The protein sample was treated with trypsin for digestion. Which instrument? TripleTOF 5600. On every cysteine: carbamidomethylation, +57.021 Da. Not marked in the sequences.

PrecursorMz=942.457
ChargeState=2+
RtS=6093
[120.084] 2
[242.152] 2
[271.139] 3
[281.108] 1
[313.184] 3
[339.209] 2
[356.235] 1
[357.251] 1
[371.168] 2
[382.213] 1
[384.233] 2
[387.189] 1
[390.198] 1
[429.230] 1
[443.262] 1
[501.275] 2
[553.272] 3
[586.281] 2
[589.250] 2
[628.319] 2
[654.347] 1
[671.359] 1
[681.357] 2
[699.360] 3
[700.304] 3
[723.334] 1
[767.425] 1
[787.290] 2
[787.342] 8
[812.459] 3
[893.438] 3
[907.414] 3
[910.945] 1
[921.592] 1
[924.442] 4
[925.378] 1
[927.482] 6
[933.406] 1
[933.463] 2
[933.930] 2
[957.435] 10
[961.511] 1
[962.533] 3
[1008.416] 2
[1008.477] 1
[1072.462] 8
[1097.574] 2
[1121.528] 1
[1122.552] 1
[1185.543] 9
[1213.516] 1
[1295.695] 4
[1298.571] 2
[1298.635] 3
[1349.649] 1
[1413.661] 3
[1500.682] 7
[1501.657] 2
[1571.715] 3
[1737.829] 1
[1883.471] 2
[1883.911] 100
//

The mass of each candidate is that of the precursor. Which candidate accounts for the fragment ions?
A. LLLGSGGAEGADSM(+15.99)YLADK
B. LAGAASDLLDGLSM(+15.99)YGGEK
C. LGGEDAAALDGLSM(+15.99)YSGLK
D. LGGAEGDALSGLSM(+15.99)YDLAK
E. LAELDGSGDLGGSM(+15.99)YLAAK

Best fit: B

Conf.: 99%
Interpreted peaks:
1883.91: parent
957.44: y9
1185.54: y11
1072.46: y10
787.34: y7
1500.68: y14
927.48: b10
313.18: b4
553.27: y5
1413.66: y13
812.46: b9
1298.64: y12
699.36: b8
1571.72: y15
700.30: y6
893.44: y9-64
271.14: int. AGAA
586.28: b7
242.15: b3
1097.57: b12
933.93: parent-17^2+
933.46: parent-18^2+
681.36: b8-18
723.33: y7-64
390.20: y4
1737.83: b18
387.19: int. ASDL